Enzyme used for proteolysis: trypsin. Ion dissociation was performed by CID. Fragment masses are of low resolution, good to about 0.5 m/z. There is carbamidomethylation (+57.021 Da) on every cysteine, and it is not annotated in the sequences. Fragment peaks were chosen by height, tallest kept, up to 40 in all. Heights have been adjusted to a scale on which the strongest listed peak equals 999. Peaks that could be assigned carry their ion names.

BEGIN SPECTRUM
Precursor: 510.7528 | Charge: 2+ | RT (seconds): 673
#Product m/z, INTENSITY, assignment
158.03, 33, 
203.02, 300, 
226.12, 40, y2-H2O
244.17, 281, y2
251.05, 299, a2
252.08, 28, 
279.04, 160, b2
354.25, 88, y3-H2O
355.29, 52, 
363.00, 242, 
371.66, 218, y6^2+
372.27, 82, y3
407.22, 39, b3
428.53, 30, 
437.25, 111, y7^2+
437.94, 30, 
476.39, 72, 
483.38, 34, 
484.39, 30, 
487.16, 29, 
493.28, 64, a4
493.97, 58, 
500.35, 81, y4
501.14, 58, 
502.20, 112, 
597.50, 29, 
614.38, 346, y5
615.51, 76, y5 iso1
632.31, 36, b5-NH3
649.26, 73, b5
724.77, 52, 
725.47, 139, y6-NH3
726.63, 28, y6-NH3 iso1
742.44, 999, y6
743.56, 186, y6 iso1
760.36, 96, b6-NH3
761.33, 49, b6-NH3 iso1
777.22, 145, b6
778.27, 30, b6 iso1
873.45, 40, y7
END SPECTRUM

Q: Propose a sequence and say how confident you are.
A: FMQNQQPK (0.99)